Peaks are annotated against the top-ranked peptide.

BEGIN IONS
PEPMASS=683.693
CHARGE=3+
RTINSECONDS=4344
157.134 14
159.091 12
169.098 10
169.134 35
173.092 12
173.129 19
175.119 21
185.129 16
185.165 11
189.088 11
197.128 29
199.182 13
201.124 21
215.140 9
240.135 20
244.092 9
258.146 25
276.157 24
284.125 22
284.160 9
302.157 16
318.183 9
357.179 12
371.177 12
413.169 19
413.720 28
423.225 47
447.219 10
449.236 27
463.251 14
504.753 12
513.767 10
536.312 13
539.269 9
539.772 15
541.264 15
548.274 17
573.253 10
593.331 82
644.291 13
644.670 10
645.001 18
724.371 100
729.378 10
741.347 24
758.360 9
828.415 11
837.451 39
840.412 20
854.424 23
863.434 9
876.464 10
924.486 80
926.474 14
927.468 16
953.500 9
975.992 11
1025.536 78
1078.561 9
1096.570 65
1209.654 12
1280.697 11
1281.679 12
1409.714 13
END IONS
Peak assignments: 157.134 int. AL-CO, 169.098 int. PA, 169.134 a(2), 173.092 int. AT, 173.129 int. SL-CO, 185.129 int. AL, 189.088 int. TS, 197.128 b(2), 201.124 int. SL, 258.146 y(2)-H2O, 276.157 y(2), 284.125 int. PAD, 302.157 int. LMG, 318.183 int. GIF, 413.169 int. PADE, 423.225 y(3), 504.753 y(9)-NH3++, 536.312 y(4), 541.264 int. PADEK, 593.331 y(5), 724.371 y(6), 837.451 y(7), 840.412 b(8), 924.486 y(8), 953.500 b(9), 1025.536 y(9), 1078.561 y(10)-H2O, 1096.570 y(10), 1209.654 y(11), 1280.697 y(12)
First choice: VPADEKEALATSLMGIFEK
Posterior probability: 0.99
Molecular formula: C91H149N21O30S
Theoretical neutral mass: 2048.0500 Da
Intensity explained: 65%
Bonds covered: 12 of 18
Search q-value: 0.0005

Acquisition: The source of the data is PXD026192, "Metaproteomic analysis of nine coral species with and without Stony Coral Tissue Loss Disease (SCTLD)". Experimental condition: organism: Pseudodiploria clivosa; material: coral nubbin (tissue with skeleton). Proteins were digested with trypsin. Spectrometer: Orbitrap Fusion Lumos.